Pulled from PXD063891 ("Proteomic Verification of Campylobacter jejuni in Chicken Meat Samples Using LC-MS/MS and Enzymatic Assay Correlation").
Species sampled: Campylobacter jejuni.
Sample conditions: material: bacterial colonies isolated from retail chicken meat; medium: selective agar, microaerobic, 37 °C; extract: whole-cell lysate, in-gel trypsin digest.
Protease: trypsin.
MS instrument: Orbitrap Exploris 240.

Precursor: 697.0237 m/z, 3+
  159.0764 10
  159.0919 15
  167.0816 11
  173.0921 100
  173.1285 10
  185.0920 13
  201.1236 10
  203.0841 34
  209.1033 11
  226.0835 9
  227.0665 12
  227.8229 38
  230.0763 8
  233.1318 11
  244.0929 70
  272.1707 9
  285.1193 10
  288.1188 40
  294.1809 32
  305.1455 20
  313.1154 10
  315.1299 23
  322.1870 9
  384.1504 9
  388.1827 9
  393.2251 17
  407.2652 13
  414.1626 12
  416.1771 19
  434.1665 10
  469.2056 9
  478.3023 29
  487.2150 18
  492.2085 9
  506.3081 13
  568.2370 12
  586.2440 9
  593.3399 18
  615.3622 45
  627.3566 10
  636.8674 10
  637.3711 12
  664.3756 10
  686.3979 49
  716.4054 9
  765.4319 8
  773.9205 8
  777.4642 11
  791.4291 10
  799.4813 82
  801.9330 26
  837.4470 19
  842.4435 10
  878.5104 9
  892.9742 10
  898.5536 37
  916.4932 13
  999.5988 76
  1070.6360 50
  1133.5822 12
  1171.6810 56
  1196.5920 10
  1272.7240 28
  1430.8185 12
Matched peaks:
- 294.1809: y2 +FK
- 407.2652: y3 +I
- 478.3023: y4 +A
- 615.3622: y5 +H
- 686.3979: y6 +A
- 799.4813: y7 +L
- 898.5536: y8 +V
- 999.5988: y9 +T
- 1070.6360: y10 +A
- 1171.6810: y11 +T
- 1272.7240: y12 +T
- 636.8674: y12 2+
- 801.9330: y16 2+
- 837.4470: y17 2+ +A
- 173.0921: b2 +TA
- 288.1188: b3 +D
- 416.1771: b4 +Q
- 487.2150: b5 +A
- 469.2056: b5-H2O
- 388.1827: a4
- 159.0764: internal-GT
- 173.1285: internal-TV-CO
- 201.1236: internal-TV
- 209.1033: internal-AH
- 230.0763: internal-GDG
- 244.0929: internal-DQ
- 315.1299: internal-ADQ
- 322.1870: internal-LAH
- 393.2251: internal-LAHA
- 637.3711: y12 2+ isotope
Best hit: TADQAGDGTTTATVLAHAIFK
Probability correct: 0.99
PTMs: none
Intensity explained: 69%
Cleavages seen: 15 of 20
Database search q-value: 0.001
Species: Campylobacter jejuni